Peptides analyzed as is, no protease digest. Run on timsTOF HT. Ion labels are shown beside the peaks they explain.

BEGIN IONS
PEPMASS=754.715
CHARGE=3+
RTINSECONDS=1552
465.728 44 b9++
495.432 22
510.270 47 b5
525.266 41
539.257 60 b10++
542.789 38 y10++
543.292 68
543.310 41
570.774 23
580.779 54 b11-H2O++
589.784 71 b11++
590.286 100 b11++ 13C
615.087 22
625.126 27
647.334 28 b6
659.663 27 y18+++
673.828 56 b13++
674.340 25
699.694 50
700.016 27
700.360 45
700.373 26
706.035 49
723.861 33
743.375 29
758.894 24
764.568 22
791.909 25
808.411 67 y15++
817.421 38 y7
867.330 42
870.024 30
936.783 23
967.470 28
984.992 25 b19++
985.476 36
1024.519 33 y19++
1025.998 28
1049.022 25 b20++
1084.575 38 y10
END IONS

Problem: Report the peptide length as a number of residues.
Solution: A total of 21 residues.

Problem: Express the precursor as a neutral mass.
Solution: Applying (m/z − 1.00728) × 3 yields 2261.123 Da.

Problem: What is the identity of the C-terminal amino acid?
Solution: F = phenylalanine.

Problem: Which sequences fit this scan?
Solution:
  TLASHHPADFTPAVHASLDKF (confidence 0.99)